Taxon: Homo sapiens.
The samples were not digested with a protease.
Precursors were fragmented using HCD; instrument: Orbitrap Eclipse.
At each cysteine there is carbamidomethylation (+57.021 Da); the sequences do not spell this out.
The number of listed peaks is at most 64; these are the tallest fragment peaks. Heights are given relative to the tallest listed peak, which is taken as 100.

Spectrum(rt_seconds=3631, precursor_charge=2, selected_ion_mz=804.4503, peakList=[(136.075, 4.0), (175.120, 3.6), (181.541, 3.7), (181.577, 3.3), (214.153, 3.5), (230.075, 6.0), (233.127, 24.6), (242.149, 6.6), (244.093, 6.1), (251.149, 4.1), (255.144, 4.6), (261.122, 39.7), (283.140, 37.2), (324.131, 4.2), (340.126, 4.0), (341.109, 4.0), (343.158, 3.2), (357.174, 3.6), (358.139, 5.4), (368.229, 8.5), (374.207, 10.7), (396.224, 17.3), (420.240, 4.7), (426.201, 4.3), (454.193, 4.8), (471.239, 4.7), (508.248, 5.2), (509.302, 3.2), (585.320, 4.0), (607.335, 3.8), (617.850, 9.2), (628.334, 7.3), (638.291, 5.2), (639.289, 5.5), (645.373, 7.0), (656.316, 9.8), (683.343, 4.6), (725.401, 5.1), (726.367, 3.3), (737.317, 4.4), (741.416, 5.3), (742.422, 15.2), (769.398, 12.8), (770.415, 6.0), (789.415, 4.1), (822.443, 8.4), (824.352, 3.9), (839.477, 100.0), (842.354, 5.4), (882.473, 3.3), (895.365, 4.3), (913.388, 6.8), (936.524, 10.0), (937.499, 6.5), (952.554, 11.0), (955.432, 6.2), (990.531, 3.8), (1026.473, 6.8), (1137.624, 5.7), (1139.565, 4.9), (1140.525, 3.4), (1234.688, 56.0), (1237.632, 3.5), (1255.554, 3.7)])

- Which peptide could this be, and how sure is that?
  PYLPGQLPPPPLYR 99%

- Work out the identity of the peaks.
  y1 (175.120); y5 (645.373); y6 (742.422); y7 (839.477); y7++ (420.240); y8 (952.554); y10 (1137.624); y11 (1234.688); y11++ (617.850); b2 (261.122); b3 (374.207); y5-NH3 (628.334); y6-NH3 (725.401); y7-NH3 (822.443); a2 (233.127); internal QL-CO (214.153); internal QL (242.149); internal PGQ (283.140); internal LPGQ (396.224); imm. Y (136.075)

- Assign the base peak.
  m/z 839.477 = y7; the last 7 residues (PPPPLYR), charge 1+.